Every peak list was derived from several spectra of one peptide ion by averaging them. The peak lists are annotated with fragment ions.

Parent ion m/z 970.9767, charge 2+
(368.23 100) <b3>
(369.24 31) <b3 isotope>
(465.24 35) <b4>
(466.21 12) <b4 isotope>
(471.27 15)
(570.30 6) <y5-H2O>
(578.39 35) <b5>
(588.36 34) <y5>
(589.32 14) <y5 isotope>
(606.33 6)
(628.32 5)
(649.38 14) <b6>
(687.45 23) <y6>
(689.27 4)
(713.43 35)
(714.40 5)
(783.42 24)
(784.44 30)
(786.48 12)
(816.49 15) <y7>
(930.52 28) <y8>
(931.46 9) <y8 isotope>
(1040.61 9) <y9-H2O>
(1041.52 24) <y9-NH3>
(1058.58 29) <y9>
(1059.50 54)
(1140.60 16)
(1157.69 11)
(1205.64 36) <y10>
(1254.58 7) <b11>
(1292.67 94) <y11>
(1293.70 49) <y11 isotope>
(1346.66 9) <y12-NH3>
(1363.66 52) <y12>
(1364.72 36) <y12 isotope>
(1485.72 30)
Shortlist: {"Q[-17.0265]QQPLASFQNEVQPSTR": "firm"}
Mods: cyclisation to pyroglutamate on Q1
Molecular formula: C83H129N25O29
Share of listed intensity explained: 74%
Bonds covered: 10 of 16
Taxon: Escherichia coli

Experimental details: The sample under study is from Escherichia coli. Fragmentation method: HCD. Fragments were measured at unit resolution, so match them within 0.5 m/z.